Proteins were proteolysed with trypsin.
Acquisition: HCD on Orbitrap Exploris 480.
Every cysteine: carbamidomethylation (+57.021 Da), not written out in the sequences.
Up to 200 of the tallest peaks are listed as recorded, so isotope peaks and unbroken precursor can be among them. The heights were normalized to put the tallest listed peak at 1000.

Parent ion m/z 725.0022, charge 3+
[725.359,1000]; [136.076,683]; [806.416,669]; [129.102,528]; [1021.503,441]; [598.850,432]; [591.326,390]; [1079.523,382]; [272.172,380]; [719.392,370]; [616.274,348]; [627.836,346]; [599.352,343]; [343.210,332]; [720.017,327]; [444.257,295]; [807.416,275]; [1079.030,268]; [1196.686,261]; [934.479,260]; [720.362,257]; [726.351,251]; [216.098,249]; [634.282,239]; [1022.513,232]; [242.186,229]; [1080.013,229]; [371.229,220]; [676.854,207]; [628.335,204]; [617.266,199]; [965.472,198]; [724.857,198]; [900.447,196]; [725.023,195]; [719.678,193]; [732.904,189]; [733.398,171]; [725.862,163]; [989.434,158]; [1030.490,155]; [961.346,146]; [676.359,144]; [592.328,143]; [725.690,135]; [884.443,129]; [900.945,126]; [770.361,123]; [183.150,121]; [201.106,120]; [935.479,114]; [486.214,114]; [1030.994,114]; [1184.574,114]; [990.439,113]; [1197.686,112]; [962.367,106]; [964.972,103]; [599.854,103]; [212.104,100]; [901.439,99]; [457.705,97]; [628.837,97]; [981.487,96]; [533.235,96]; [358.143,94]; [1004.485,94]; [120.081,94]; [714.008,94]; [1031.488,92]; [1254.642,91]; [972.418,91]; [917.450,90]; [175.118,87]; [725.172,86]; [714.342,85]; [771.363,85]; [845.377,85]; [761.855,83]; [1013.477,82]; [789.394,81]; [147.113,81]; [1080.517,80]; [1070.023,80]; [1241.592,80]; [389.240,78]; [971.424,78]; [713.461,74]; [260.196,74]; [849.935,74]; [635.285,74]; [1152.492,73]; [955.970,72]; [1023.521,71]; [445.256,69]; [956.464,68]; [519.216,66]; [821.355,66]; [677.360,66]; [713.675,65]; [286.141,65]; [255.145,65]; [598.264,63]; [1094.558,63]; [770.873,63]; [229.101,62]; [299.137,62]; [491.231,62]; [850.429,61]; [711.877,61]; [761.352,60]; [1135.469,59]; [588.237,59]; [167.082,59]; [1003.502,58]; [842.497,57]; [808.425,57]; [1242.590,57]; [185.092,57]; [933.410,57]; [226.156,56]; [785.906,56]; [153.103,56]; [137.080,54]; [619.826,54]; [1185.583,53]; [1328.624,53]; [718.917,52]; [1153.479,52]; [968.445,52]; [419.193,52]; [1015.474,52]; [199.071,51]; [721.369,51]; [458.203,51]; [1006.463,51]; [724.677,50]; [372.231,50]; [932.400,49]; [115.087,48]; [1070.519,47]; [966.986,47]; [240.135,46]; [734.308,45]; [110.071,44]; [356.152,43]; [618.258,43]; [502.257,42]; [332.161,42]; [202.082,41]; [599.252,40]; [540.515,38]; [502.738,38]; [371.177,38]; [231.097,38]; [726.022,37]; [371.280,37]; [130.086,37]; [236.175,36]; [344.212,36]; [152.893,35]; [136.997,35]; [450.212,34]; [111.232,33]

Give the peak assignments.
y1 175.118, y2 272.172, y3 343.210, y4 444.257, y5 591.326, y6 719.392, y7 806.416, y8 934.479, y9 1021.503, y10 1184.574, y11 1241.592, y12 1328.624, y14++ 770.361, b2 185.092, b3 332.161, b4 419.193, b5 533.235, b6 634.282, b8 845.377, b9 932.400, b10 989.434, b11 1152.492, y2-NH3 255.145, y7-NH3 789.394, y8-NH3 917.450, y9-H2O 1003.502, y9-NH3 1004.485, y9-H2O++ 502.257, y9-NH3++ 502.738, y14-H2O++ 761.352, y14-NH3++ 761.855, b2-H2O 167.082, b6-H2O 616.274, b6-NH3 617.266, b10-H2O 971.424, b10-NH3 972.418, b11-NH3 1135.469, internal SN 202.082, internal PN 212.104, internal NT 216.098, internal PNS 299.137, internal PNSGY 519.216, imm. F 120.081, imm. Y 136.076, imm. Y isotope 137.080, y3 isotope 344.212, y4 isotope 445.256, y5 isotope 592.328, b6 isotope 635.285, y7 isotope 807.416, y7 2nd isotope 808.425, b9 isotope 933.410, y8 isotope 935.479, b10 isotope 990.439, y9 isotope 1022.513, y9 2nd isotope 1023.521, y10 isotope 1185.583, y11 isotope 1242.590

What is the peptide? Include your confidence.
PSFSNTPNSGYSQSQFTAPR 99%

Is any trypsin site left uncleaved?
There are none.

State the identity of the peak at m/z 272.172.
The peak at m/z 272.172 is the ion y2, which here means the last 2 residues (PR), charge 1+.

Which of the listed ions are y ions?
y1, y2, y3, y4, y5, y6, y7, y8, y9, y10, y11, y12 and y14.